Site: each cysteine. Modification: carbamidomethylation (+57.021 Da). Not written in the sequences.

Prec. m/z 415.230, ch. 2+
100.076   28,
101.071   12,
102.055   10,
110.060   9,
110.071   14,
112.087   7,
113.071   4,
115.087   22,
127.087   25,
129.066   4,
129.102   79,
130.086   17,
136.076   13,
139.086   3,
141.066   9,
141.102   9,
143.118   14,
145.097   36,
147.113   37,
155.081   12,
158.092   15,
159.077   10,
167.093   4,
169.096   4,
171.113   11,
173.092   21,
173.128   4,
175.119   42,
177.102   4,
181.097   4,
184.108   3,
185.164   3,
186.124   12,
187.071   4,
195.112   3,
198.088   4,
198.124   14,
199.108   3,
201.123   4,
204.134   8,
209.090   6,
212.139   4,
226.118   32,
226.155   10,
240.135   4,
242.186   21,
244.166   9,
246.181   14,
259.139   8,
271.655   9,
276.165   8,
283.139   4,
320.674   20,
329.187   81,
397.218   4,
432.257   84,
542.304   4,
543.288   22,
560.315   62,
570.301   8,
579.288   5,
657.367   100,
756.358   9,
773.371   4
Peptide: ATPQGVTR - 0.98
Modifications: none
Calculated mass: 828.4454 Da
Matched intensity: 58%
Bond coverage: 5 of 7
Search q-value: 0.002
Source protein: La-related protein 4 (Larp4, Q8BWW4)
Residues: 698-705
Species: Mus musculus
Assigned peaks: immonium Q = 101.071, immonium R-17 = 112.087, a2 = 145.097, b2-18 = 155.081, y1-17 = 158.092, TP-28 internal = 171.113, b2 = 173.092, VT-28 internal = 173.128, y1 = 175.119, TP-18 internal = 181.097, PQ-28 internal = 198.124, TP internal = 199.108, VT internal = 201.123, PQ internal = 226.118, y2-17 = 259.139, y5-18^2 = 271.655, y2 = 276.165, PQG internal = 283.139, y6-17^2 = 320.674, y6^2 = 329.187, y4 = 432.257, y5-18 = 542.304, y5-17 = 543.288, y5 = 560.315, y6 = 657.367

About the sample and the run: Sample from Mus musculus. This study looks for mouse intestinal crypt proteins that bind the circular RNA circDmbt1. Crypt protein extracts were pulled down with a biotin-labelled circDmbt1 probe or a control probe and analysed by mass spectrometry. Recorded for this sample: material: intestinal crypt protein extract; treatment: control RNA probe pull-down; extract: biotin RNA probe pull-down eluate. Protease for the digest: trypsin. Spectra were recorded on Q Exactive using HCD fragmentation.